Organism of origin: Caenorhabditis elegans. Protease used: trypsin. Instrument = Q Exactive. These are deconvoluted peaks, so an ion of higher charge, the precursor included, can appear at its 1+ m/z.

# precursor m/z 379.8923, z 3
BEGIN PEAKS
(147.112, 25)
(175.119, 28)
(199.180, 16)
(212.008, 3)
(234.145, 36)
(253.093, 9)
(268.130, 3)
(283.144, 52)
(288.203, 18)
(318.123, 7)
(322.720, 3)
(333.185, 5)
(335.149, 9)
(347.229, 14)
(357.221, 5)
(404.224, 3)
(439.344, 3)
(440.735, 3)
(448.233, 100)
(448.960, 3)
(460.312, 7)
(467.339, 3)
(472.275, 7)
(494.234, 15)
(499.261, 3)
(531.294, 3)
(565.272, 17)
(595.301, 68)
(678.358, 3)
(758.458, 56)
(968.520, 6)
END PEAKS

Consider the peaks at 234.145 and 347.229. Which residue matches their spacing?
A difference of 113.084 is observed; it matches leucine or isoleucine (L/I), residue mass 113.084.

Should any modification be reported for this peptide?
No, none.

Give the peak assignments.
147.112 (y1) | 234.145 (y2) | 253.093 (b2) | 322.720 (y6^2) | 347.229 (y3) | 460.312 (y4) | 494.234 (b4) | 565.272 (b5) | 678.358 (b6)

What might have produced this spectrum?
DHQLALLLSK
Match confidence: high, 99%
Runners-up: none found

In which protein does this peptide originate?
Daf-12-interacting protein 1 (din-1, G5EGK6), residues 1193 to 1202.

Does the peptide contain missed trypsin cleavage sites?
No site was missed.

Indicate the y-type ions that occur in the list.
y1, y2, y3, y4 and y6.